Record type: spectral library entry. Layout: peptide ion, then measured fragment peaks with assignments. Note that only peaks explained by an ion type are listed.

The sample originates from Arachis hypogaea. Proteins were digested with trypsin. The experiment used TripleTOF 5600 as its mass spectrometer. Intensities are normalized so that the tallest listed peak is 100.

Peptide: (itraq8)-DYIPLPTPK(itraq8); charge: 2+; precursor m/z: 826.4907
```
1. peak(305.21, 41) <whole tag>
2. peak(420.24, 63) <b1>
3. peak(451.32, 100) <y1>
4. peak(548.37, 74) <y2>
5. peak(555.30, 33) <a2>
6. peak(583.30, 63) <b2>
7. peak(696.38, 89) <b3>
8. peak(906.53, 23) <b5>
9. peak(956.60, 74) <y6>
```
Certainty: very strong

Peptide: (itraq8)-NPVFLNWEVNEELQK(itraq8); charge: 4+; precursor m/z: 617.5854
```
1. peak(102.06, 2) <imm E>
2. peak(159.09, 13) <imm W>
3. peak(226.08, 2) <int(NE-H2O)>
4. peak(229.12, 2) <int(EV)>
5. peak(244.09, 4) <int(NE)>
6. peak(273.14, 5) <int(NW-CO)>
7. peak(301.13, 5) <int(NW)>
8. peak(305.21, 6) <whole tag>
9. peak(316.13, 5) <int(WE)>
10. peak(391.25, 5) <a1>
11. peak(419.25, 100) <b1>
12. peak(430.17, 4) <int(NWE)>
13. peak(451.31, 30) <y1>
14. peak(516.31, 5) <b2>
15. peak(562.35, 13) <y2-NH3>
16. peak(579.37, 8) <y2>
17. peak(587.38, 5) <a3>
18. peak(598.34, 2) <b3-NH3>
19. peak(615.37, 19) <b3>
20. peak(692.47, 4) <y3>
21. peak(762.45, 8) <b4>
22. peak(821.50, 3) <y4>
23. peak(875.54, 2) <b5>
24. peak(950.53, 2) <y5>
25. peak(989.58, 6) <b6>
```
Certainty: very strong